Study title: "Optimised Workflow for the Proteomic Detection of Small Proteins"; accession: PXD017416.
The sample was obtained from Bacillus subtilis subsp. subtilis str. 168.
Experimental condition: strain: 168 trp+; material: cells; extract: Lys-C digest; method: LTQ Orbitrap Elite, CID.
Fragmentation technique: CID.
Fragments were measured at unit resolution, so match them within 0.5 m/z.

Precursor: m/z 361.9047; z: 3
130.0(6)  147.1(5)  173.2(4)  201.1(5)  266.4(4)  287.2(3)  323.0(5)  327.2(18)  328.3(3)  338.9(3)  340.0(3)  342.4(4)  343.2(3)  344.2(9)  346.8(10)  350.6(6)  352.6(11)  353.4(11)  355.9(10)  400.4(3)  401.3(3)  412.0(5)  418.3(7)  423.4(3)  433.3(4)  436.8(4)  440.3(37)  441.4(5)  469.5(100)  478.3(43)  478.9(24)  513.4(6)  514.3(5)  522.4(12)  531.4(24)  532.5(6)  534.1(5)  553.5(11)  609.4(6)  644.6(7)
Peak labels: y(1) +K at 147.1, y(3) +RD at 418.3, y(4) +L at 531.4, y(4)++ at 266.4, y(5) +L at 644.6, y(5)++ at 323.0, b(2) +[+57.0215]-RI at 327.2, b(3) +L at 440.3, b(4) +L at 553.5, b(6)++ +LR at 412.0, b(7)++ +D at 469.5, y(3)-H2O at 400.4, y(4)-H2O at 513.4, b(3)-NH3 at 423.4, precursor-H2O+++ at 355.9, b(3) 13C at 441.4, y(4) 13C at 532.5
Top hit: [+57.0215]-RILLLRDK
Estimated probability: 70%
Measured neutral mass: 1082.692 Da